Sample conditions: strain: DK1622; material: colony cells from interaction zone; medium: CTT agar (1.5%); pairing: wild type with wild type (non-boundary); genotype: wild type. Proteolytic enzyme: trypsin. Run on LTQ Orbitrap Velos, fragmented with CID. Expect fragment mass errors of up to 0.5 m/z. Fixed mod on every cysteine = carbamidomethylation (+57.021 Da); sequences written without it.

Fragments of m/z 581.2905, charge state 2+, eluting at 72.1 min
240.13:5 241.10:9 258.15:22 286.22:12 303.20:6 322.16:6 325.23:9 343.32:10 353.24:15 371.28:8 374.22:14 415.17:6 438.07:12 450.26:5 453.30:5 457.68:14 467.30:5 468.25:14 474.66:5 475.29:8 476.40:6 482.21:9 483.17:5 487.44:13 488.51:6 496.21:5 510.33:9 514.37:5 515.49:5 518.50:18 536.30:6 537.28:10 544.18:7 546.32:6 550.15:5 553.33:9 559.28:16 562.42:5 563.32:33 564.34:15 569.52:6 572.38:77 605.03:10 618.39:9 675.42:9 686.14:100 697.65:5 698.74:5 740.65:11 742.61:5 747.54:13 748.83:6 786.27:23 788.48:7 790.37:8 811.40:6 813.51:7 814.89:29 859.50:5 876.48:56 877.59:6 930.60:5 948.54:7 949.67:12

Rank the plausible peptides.
WVEEMLAAGR
Conf.: near certain

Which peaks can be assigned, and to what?
parent-H2O^2 (572.38) | y8 (876.48) | a2 (258.15) | y4 or y7^2 (374.22) | y7 (747.54) | y5 (487.44) | b2 (286.22) | y6 (618.39) | b5 (675.42) | b4 (544.18) | b6 (788.48) | y8+i (877.59) | b3 (415.17) | y3 (303.20) | b8 (930.60) | b7 (859.50)

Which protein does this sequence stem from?
3-hydroxyacyl-CoA dehydrogenase (MXAN_5136, Q1D233), residues 421 to 430.

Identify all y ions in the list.
y3, y5, y6, y7 and y8.